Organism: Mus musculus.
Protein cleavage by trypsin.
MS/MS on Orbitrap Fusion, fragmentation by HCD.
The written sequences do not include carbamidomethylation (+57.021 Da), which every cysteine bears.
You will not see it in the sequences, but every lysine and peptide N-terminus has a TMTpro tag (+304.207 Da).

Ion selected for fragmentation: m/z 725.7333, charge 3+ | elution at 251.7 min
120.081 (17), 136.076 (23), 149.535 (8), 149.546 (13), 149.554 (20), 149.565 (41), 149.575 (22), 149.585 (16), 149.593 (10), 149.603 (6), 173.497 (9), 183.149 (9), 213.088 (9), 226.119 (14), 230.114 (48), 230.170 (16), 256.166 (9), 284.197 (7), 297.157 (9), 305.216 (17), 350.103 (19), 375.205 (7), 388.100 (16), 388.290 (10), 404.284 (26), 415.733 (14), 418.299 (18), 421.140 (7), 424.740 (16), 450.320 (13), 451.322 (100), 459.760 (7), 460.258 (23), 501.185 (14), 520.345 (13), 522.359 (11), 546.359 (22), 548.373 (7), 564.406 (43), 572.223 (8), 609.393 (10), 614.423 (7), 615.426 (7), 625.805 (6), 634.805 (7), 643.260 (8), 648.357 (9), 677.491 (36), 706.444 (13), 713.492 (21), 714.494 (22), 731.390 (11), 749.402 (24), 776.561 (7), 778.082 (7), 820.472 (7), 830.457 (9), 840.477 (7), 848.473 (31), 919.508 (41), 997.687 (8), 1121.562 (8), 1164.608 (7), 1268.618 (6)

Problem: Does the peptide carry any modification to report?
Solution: Yes. Reportable: oxidation on M9.

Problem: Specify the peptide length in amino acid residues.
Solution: The peptide is 14 residues long.

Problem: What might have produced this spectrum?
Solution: DLDTVASDM(ox)MVLLK
Certainty: 90%
Lower-ranked matches: DLDTVASDMM(ox)VLLK 5%
The site of the modification is ambiguous.

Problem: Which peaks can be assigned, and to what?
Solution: 305.22 = tag ion; 350.10 = internal SDM(ox); 421.14 = internal ASDM(ox); 451.32 = y1; 564.41 = y2; 648.36 = b3; 677.49 = y3; 731.39 = b4-H2O; 749.40 = b4; 776.56 = y4; 820.47 = a5; 830.46 = b5-H2O; 848.47 = b5; 919.51 = b6; 1121.56 = b8; 1268.62 = b9

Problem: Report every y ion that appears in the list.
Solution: y1, y2, y3 and y4.